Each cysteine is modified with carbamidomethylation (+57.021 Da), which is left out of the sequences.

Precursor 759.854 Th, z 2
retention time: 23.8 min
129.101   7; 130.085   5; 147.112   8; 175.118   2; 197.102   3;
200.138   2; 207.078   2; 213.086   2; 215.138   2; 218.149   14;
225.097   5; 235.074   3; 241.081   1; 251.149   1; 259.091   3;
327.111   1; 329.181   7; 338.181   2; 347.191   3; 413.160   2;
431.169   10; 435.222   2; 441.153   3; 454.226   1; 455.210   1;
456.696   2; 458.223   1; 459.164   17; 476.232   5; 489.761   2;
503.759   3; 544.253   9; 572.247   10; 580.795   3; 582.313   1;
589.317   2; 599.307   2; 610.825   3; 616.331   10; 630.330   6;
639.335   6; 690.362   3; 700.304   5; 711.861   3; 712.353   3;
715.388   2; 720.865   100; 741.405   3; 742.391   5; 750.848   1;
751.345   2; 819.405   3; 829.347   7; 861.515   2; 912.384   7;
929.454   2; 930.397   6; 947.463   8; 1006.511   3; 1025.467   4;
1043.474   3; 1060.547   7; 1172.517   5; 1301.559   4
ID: AM(diox)SHIQETIEEAK, 90%
Elemental formula: C62H103N17O25S | Theoretical neutral mass: 1517.7032 Da | Matched intensity: 54% | Bonds covered: 11 of 12 | From protein: Ribonuclease Y (rny, A5FNQ7) | Measured neutral mass: 1517.693 Da | Residues whose order the peaks leave open: A1-M2
Assignments: y1 = 147.11, y2 = 218.15, y3 = 347.19, y4 = 476.23, y5 = 589.32, y6 = 690.36, y7 = 819.41, y8 = 947.46, y9 = 1060.55, y10(2+) = 599.31, b2 = 235.07, b4 = 459.16, b5 = 572.25, b6 = 700.30, b7 = 829.35, b8 = 930.40, b9 = 1043.47, b10 = 1172.52, b11 = 1301.56, y1-18 = 129.10, y1-17 = 130.09, y2-18 = 200.14, y3-18 = 329.18, y4-18 = 458.22, y8-18 = 929.45, b4-18 = 441.15, b8-18 = 912.38, b8-18(2+) = 456.70, b9-18 = 1025.47, a2 = 207.08, a4 = 431.17, a5 = 544.25, parent-18(2+) = 750.85, parent-17(2+) = 751.35, SH-28 internal = 197.10, TI internal = 215.14, SH internal = 225.10, EE-18 internal = 241.08, HI internal = 251.15, EE internal = 259.09, SHI internal = 338.18

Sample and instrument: This one is from Flavobacterium johnsoniae UW101. The sample: strain: UW101; material: soluble fraction; extract: SDS-PAGE gel bands, trypsin digest. Enzyme: trypsin. Data acquired on Orbitrap Fusion Lumos.